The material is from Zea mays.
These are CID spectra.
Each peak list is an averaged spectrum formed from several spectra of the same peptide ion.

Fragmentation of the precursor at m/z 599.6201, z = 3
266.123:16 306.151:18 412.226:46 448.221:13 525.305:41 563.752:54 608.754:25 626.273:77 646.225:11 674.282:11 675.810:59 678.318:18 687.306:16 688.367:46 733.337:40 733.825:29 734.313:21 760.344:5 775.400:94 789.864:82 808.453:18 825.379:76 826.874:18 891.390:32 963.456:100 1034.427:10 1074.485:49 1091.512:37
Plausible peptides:
* FALDVC[+57.0215]QGMSYLHQK - 0.99
PTMs: carbamidomethylation on C6
Theoretical neutral mass: 1795.8386 Da
Annotation: 266.123 (internal HQ) | 412.226 (y3) | 525.305 (y4) | 626.273 (y10^2) | 675.810 (y11^2) | 688.367 (y5) | 775.400 (y6) | 789.864 (y13^2) | 825.379 (y14^2) | 891.390 (b8) | 963.456 (y8) | 1074.485 (y9-17) | 1091.512 (y9)